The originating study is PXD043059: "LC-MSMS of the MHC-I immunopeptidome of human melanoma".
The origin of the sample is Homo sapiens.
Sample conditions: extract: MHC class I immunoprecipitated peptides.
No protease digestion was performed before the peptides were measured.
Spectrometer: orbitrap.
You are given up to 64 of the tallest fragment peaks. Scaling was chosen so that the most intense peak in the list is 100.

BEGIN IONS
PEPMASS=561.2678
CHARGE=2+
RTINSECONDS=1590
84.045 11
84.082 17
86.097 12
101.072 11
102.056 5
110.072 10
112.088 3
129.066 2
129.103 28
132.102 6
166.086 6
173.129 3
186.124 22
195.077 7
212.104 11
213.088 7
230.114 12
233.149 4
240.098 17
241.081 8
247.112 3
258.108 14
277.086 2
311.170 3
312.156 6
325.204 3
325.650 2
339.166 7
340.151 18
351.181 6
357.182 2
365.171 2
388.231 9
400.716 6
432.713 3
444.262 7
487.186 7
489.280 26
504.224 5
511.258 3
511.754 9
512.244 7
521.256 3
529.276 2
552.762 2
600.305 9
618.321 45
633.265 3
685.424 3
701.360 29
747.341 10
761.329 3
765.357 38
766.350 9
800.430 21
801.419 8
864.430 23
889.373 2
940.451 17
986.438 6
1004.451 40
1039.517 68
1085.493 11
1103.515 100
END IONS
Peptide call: QEVM(+15.99)ETNRV
Probability correct: 99%
Alternative assignments: none
Modified residues: oxidation on M4 | Precursor mass error: +2.5 ppm | Bond coverage: 6 of 8 | Source protein: Pinin (PNN, Q9H307)
Ions assigned:
E-H2O immonium: 84.045
a1: 101.072
E immonium: 102.056
R-NH3 immonium: 112.088
a2: 230.114
b2-H2O: 240.098
b2-NH3: 241.081
b2: 258.108
b3-H2O: 339.166
b3-NH3: 340.151
b3: 357.182
y3: 388.231
y7-CH4SO^2: 400.716
y7^2: 432.713
b4-NH3: 487.186
y4: 489.280
parent-NH3^2: 552.762
y5-H2O: 600.305
y5: 618.321
b5: 633.265
y6-CH4SO: 701.360
y6-H2O: 747.341
y6: 765.357
y7-CH4SO: 800.430
y7: 864.430
b8-CH4SO: 940.451
b8-H2O: 986.438
b8: 1004.451